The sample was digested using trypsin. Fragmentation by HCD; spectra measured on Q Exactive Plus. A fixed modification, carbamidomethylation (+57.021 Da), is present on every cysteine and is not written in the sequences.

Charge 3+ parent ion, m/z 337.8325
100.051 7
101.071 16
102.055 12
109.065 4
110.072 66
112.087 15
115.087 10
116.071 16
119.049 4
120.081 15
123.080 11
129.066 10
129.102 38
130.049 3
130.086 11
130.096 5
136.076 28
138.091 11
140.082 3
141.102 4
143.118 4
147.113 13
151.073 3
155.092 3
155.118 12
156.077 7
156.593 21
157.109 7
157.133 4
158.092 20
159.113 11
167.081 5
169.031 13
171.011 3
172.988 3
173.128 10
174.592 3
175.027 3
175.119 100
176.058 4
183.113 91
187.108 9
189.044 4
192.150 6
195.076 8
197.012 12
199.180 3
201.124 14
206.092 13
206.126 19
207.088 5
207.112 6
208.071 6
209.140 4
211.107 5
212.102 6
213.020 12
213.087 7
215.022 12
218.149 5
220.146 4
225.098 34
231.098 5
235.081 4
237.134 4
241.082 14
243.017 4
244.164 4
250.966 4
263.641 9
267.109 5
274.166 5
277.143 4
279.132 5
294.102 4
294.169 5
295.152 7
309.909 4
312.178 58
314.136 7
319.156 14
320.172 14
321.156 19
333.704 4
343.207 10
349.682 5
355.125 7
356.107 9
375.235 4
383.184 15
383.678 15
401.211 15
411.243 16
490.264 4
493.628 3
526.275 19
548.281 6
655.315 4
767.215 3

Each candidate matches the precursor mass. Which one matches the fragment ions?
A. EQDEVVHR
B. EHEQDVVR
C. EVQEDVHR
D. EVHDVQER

Answer: C, EVQEDVHR.

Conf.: firm, 98%
Peak identities:
| m/z | ion |
|---|---|
| 101.07 | Q immonium |
| 102.06 | a1 |
| 110.07 | H immonium |
| 112.09 | R-NH3 immonium |
| 156.59 | y2++ |
| 157.11 | y1-H2O |
| 158.09 | y1-NH3 |
| 175.12 | y1 |
| 201.12 | a2 |
| 206.13 | y3++ |
| 211.11 | b2-H2O |
| 263.64 | y4++ |
| 294.17 | y2-H2O |
| 295.15 | y2-NH3 |
| 312.18 | y2 |
| 319.16 | y5-H2O++ |
| 383.18 | y6-H2O++ |
| 383.68 | y6-NH3++ |
| 411.24 | y3 |
| 526.28 | y4 |
| 655.32 | y5 |